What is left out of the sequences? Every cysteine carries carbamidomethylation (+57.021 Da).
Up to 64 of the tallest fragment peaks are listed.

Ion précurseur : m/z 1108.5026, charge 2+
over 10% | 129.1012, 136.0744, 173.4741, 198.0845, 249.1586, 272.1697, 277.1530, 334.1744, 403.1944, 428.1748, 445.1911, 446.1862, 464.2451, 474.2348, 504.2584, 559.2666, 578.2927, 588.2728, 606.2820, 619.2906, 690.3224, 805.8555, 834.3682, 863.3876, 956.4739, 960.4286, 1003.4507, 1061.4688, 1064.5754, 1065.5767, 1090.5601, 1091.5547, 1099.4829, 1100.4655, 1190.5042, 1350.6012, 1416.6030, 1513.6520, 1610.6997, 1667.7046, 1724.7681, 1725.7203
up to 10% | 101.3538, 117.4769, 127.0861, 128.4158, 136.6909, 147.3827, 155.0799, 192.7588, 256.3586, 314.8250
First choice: LYGSAGGPPPEEGGEQADKDEL [very strong]
Precursor mass error: -0.5 ppm
Explained intensity: 50%
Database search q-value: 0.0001
Observed mass: 2214.991 Da
Order taken from the database: L1-Y2, S4-A5, P10-E11, G13-Q16, K19-L22
Marked peaks:
- y15++, 805.8555
- y15, 1610.6997
- y14, 1513.6520
- a2, 249.1586
- y10, 1061.4688
- y4, 504.2584
- y13, 1416.6030
- b7-H2O, 588.2728
- y17, 1724.7681
- y11, 1190.5042
- a7, 578.2927
- Y immonium, 136.0744
- y5, 619.2906
- b2, 277.1530
- y16, 1667.7046
- b4-H2O, 403.1944
- y16++, 834.3682
- b5-H2O, 474.2348
- b7, 606.2820
- b3, 334.1744
- y6, 690.3224
- p-H2O++, 1099.4829
- internal GP, 155.0799
- internal GP-CO, 127.0861

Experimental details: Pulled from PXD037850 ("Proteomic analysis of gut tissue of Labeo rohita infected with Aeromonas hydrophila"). Organism(s): Labeo rohita. Experimental condition: material: intestine tissue; treatment: vehicle (PBS injection); time: 48 hours post infection. Digestion enzyme: trypsin. The instrument was Orbitrap Fusion, and the fragmentation method was HCD.